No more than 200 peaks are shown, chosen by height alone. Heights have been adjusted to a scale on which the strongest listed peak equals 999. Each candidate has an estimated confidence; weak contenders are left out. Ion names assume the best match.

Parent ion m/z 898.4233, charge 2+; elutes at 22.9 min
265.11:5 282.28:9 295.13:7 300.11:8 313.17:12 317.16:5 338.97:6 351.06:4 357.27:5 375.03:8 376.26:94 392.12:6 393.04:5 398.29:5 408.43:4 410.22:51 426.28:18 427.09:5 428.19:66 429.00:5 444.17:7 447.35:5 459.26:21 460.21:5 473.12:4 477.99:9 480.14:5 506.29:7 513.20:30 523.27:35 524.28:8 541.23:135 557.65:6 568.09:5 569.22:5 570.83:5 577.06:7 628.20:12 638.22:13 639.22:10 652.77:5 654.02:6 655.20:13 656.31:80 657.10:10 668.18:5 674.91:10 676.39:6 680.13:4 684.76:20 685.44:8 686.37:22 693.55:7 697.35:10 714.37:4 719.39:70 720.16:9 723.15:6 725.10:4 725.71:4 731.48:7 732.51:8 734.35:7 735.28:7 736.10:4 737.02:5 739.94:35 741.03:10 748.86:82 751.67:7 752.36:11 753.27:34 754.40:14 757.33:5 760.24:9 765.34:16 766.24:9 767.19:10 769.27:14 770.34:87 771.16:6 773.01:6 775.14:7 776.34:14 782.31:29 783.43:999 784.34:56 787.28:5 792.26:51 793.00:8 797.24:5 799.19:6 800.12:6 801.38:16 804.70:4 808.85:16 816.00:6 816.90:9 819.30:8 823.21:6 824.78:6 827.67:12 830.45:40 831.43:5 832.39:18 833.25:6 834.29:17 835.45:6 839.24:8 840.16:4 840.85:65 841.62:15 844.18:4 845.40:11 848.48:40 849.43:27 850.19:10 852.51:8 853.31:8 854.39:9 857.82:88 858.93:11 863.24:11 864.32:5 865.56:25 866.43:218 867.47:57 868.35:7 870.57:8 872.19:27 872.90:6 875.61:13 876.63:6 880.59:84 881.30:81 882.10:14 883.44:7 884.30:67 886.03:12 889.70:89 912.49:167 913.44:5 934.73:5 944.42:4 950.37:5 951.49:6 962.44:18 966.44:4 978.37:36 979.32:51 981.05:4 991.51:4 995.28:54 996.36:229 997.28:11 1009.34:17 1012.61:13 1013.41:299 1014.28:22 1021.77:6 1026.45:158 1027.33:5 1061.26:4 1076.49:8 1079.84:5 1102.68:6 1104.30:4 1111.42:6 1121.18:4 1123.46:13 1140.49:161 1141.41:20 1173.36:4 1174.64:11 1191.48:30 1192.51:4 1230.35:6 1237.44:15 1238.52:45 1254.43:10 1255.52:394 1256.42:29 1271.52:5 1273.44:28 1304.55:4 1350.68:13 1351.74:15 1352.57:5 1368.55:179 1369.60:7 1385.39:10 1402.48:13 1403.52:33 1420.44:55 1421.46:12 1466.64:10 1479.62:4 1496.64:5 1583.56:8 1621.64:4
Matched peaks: y1+ = 376.26 | b4-H2O+ = 410.22 | b4+ = 428.19 | b4+ isotope = 429.00 | a5+ = 513.20 | b5+ = 541.23 | b6+ = 656.31 | y3+ = 686.37 | y10-H2O++ = 739.94 | y10++ = 748.86 | b7-NH3+ = 753.27 | b7-NH3+ isotope = 754.40 | b7+ = 770.34 | b7+ isotope = 771.16 | y4+ = 783.43 | y4+ isotope = 784.34 | y11++ = 792.26 | y12++ = 840.85 | b8-H2O+ = 866.43 | b8+ = 884.30 | prec-H2O++ = 889.70 | y5+ = 912.49 | y5+ isotope = 913.44 | b9-H2O+ = 995.28 | b9-NH3+ = 996.36 | b9-NH3+ isotope = 997.28 | b9+ = 1013.41 | b9+ isotope = 1014.28 | y6+ = 1026.45 | y6+ isotope = 1027.33 | y7+ = 1140.49 | y7+ isotope = 1141.41 | y8-NH3+ = 1238.52 | y8+ = 1255.52 | b11+ = 1273.44 | y9+ = 1368.55 | y9+ isotope = 1369.60 | b12-NH3+ = 1403.52 | b12+ = 1420.44 | b12+ isotope = 1421.46
Candidate: DPSQIDNNEPYM[Oxidation]K[TMT6plex]
Reliability: 99%
Next best: none close
Precursor error: +1.3 ppm | Share of listed intensity explained: 69% | From protein: Eukaryotic translation initiation factor 3 subunit I (EIF3I, Q13347) | Protein positions: 129-141 | Protein's organism: Homo sapiens | Precursor neutral mass: 1794.832 Da | Order not fixed by the main ion series: none

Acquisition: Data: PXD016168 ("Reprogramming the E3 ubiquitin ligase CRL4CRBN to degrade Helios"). Sample source (organism): Homo sapiens. The enzyme used for digestion was trypsin. MS/MS on Orbitrap Fusion Lumos, fragmentation by CID. Fragment masses are of low resolution, good to about 0.5 m/z.